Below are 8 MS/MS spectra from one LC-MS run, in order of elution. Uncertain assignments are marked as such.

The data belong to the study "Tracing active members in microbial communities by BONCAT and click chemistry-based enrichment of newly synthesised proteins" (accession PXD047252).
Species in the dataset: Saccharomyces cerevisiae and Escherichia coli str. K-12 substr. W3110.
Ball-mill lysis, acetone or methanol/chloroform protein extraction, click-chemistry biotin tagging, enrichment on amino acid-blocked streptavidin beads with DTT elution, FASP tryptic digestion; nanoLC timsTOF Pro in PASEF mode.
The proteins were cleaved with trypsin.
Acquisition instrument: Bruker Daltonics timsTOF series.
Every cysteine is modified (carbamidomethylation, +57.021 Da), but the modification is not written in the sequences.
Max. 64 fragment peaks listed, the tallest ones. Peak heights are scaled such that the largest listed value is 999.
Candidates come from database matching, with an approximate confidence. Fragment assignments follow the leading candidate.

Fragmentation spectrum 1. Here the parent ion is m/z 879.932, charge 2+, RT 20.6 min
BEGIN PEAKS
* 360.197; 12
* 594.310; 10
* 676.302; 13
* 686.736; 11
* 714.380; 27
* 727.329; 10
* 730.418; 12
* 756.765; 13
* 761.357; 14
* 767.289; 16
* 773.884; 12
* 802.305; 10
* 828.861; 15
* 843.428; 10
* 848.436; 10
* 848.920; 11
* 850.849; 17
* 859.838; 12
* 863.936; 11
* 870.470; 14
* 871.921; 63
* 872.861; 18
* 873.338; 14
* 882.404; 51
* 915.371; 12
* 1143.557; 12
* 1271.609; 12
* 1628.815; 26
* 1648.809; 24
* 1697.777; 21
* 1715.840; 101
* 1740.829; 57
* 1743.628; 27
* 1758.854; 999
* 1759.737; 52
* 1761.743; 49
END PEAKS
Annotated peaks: 714.380 y6; 1143.557 y10; 1271.609 y11 +Q; 1628.815 y14 +TKQ; 727.329 b6-H2O; 1758.854 parent
Peptide call: [+43.0058]-STKQQEATQPDDVIR
Posterior probability: 0.30

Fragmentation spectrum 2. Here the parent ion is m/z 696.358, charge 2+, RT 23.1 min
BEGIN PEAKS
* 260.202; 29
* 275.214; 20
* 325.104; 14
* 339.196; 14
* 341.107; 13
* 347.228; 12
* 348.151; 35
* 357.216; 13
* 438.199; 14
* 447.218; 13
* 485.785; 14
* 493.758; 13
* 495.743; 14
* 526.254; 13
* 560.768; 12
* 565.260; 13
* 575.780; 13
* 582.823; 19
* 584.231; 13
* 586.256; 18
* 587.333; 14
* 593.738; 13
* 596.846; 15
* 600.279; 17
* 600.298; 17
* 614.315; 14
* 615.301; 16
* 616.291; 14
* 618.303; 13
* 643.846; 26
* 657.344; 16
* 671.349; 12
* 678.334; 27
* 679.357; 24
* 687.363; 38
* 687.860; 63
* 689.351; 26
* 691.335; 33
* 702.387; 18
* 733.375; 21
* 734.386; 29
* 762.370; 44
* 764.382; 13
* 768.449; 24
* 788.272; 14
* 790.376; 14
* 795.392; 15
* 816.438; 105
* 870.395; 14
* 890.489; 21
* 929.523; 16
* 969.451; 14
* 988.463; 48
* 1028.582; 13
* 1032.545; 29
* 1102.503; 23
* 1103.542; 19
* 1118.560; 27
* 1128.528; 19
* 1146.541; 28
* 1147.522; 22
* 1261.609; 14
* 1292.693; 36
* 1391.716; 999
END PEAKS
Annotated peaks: 347.228 y3 +TVK; 493.758 y9^2; 691.335 b5; 762.370 b6 +A; 988.463 b8 +PE; 1146.541 b10 +GT; 1261.609 y11-NH3; 1128.528 b10-H2O; 565.260 b10-NH3^2; 687.363 parent-H2O^2; 687.860 parent-H2O^2 iso1
Peptide call: IYEREAPEGTVK
Posterior probability: 0.75

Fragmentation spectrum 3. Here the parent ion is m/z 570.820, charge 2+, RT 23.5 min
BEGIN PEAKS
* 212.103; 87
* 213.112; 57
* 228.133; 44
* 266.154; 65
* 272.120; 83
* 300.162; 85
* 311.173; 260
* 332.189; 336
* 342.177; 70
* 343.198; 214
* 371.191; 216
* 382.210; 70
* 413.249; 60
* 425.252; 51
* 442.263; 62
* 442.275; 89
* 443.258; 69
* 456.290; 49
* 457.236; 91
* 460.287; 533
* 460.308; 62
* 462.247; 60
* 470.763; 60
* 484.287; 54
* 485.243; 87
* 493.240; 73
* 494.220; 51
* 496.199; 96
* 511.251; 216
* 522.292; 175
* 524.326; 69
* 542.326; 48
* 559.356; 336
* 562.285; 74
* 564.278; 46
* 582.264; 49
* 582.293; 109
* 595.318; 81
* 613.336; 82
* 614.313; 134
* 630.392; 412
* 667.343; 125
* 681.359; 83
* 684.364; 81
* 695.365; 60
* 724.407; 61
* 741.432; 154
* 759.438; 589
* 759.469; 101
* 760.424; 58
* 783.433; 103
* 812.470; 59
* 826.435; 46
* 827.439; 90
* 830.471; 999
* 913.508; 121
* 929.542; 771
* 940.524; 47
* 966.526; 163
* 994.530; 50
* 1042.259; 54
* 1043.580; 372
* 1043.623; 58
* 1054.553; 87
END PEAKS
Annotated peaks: 332.189 y3 +NAK; 460.287 y4 +K; 559.356 y5 +V; 630.392 y6 +A; 759.438 y7 +E; 830.471 y8 +A; 929.542 y9 +V; 1043.580 y10 +N; 522.292 y10^2; 212.103 b2 +PN; 311.173 b3 +V; 382.210 b4 +A; 511.251 b5 +E; 582.293 b6 +A; 681.359 b7 +V; 462.247 b9^2 +KN; 994.530 b10 +A; 442.275 y4-H2O; 443.258 y4-NH3; 542.326 y5-NH3; 741.432 y7-H2O; 812.470 y8-H2O; 493.240 b5-H2O; 494.220 b5-NH3; 564.278 b6-H2O; 371.191 VAEA internal; 413.249 AVKN internal
Peptide call: PNVAEAVKNAK
Posterior probability: 0.99
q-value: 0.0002
From protein: Large ribosomal subunit protein uL1 (rplA, P0A7L2)
Specificity: one end was not made by the enzyme

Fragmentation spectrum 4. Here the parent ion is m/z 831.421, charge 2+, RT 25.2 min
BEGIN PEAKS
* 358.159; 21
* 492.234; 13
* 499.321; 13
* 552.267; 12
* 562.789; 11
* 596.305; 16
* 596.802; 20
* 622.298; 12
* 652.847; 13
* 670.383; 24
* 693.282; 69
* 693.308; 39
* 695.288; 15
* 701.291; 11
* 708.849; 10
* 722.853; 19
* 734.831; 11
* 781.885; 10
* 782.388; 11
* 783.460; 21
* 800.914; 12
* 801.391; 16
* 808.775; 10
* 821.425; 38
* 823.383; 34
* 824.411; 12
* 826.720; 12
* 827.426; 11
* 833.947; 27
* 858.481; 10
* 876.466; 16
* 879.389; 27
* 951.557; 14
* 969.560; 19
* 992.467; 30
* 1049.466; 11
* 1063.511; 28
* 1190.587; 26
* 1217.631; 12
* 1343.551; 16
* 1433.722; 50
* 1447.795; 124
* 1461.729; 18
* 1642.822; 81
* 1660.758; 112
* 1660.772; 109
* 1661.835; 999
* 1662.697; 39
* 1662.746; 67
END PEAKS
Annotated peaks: 693.282 y6; 879.389 y8 +SV; 992.467 y9 +L; 1063.511 y10 +A; 596.305 y11^2 +K; 652.847 y12^2 +L; 1433.722 y13 +E; 781.885 y14^2 +E; 358.159 b3 +VEE; 670.383 b6 +LKA; 783.460 b7 +L; 969.560 b9 +SV; 708.849 y13-NH3^2; 951.557 b9-H2O; 1661.835 parent; 596.802 y11^2 iso1; 782.388 y14^2 iso1
Peptide call: VEELKALSVPCSDSK
Posterior probability: 0.90
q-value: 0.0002
From protein: Chaperonin GroEL (groEL, P0A6F7)
Specificity: one end was not made by the enzyme

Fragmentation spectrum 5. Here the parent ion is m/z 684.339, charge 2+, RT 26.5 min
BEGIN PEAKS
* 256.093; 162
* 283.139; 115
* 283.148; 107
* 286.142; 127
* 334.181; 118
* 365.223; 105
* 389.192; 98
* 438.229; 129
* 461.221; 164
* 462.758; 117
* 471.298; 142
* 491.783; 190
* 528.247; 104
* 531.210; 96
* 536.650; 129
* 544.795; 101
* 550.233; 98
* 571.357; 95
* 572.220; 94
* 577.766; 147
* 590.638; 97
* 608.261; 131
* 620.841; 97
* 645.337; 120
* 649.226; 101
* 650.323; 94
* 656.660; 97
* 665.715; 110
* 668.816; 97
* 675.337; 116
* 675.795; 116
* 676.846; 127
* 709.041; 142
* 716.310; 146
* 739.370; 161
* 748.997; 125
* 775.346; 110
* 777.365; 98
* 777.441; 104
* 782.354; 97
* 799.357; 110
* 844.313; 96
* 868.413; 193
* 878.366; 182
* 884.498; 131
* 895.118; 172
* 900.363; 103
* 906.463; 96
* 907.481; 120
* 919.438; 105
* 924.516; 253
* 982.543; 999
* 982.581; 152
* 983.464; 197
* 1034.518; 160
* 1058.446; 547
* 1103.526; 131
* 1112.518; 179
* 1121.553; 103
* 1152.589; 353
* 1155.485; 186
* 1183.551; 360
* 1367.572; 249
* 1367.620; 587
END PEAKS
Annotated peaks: 799.357 y7; 983.464 y9 +LA; 1112.518 y10 +E; 1183.551 y11 +A; 906.463 b9; 1034.518 b10 +Q; 1121.553 b11 +S; 675.337 parent-H2O^2
Peptide call: AIAELAHAEQSEV
Posterior probability: 0.90
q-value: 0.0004
From protein: NADP-dependent malic enzyme (maeB, P76558)
Specificity: one end was not made by the enzyme

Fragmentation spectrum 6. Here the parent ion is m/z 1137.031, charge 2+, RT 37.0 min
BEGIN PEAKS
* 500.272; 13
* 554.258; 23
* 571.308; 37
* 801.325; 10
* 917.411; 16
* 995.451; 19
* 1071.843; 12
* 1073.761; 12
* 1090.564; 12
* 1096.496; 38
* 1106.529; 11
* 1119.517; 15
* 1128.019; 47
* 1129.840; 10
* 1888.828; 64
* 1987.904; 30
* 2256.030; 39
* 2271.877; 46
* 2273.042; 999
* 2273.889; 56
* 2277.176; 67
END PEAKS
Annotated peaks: 554.258 y4; 1096.496 y9; 1888.828 y17; 1987.904 y18 +V; 500.272 b5; 571.308 b6 +A; 917.411 b10; 1128.019 parent-H2O^2
Peptide call: ATIVN[+0.9840]AGSSDFLEGEQVEYSR
Posterior probability: 0.90
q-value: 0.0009
From protein: DNA-directed RNA polymerase subunit beta' (rpoC, P0A8T8)

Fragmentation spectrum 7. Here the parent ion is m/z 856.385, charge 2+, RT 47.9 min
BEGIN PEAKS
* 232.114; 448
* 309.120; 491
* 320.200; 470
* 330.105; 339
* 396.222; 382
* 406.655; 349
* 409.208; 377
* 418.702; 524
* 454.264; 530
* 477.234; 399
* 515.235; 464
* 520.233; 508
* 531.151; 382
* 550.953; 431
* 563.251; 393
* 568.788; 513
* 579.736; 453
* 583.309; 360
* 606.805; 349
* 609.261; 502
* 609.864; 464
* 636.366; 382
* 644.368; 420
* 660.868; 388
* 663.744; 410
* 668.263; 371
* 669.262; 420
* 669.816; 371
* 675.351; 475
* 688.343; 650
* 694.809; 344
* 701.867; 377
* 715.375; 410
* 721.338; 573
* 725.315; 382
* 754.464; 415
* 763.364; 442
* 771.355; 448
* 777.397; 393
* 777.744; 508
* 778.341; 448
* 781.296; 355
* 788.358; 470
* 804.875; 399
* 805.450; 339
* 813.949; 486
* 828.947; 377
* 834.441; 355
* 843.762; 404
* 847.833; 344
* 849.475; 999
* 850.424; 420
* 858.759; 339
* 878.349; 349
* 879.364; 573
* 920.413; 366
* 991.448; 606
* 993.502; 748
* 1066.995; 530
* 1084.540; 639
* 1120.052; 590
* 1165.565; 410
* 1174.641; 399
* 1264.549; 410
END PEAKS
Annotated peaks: 721.338 y6; 878.349 b8; 991.448 b9 +I; 1264.549 b11 +LC
Peptide call: SDLM[+15.9949]GEQTILCGMLQ
Posterior probability: 0.30

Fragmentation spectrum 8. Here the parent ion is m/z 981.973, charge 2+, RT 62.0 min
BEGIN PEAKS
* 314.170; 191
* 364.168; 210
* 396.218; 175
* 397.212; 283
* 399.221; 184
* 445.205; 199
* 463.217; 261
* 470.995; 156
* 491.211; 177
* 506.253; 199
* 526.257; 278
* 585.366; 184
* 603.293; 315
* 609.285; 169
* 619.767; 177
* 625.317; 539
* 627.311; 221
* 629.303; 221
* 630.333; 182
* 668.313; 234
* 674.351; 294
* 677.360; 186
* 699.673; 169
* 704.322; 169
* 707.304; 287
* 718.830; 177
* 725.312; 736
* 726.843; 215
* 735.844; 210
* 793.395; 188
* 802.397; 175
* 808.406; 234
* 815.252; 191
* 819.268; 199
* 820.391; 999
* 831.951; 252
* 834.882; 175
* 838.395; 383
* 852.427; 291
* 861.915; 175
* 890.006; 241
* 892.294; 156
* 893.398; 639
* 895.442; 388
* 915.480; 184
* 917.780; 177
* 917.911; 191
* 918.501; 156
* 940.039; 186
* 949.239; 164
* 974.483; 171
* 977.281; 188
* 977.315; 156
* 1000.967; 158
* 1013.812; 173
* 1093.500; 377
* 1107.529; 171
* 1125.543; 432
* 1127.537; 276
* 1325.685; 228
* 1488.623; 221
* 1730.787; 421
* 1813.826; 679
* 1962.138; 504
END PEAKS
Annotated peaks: 625.317 y5; 1125.543 y10; 491.211 b4; 725.312 b6 +FS; 838.395 b7 +I; 1730.787 b15; 1107.529 y10-H2O; 707.304 b6-H2O; 820.391 b7-H2O; 1813.826 b16-H2O; 463.217 a4
Peptide call: EVDFFSIGTNDLTQYTL
Posterior probability: 0.90
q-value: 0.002
From protein: Phosphoenolpyruvate-protein phosphotransferase (ptsI, P08839)
Specificity: one end was not made by the enzyme